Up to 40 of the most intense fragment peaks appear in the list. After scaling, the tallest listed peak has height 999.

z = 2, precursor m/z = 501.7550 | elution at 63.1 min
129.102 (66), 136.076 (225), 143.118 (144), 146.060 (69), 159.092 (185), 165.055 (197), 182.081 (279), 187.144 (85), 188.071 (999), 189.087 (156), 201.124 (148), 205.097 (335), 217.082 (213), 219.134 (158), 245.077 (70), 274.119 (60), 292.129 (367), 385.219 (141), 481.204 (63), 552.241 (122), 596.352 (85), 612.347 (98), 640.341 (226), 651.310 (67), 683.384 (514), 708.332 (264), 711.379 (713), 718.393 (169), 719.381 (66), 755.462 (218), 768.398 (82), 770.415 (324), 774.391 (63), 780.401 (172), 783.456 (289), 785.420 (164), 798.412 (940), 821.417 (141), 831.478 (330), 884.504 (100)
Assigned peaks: y1 at 205.097, y2 at 292.129, y7 at 774.391, b3 at 385.219, b6 at 640.341, b7 at 711.379, b8 at 798.412, y2-H2O at 274.119, b8-H2O at 780.401, a2 at 201.124, a6 at 612.347, a7 at 683.384, a8 at 770.415, Imm-W at 159.092
First choice: DIRPSAASW 0.98
Modified residues: none | Cleavages seen: 5 of 8 | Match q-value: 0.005 | Protein match: LEM domain-containing protein 2 (LEMD2, Q8NC56) | Measured neutral mass: 1001.495 Da | Stretches of unproven order: D1-I2, P4-A6

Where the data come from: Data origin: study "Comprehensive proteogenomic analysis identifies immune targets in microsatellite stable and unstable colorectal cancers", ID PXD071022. Sample: Homo sapiens. The sample: material: primary tumor tissue (large intestine); clinical group: colorectal adenocarcinoma; extract: HLA class I peptides (W6/32 immunoprecipitation). Undigested sample; no protease applied. Analysis was carried out on Orbitrap Ascend.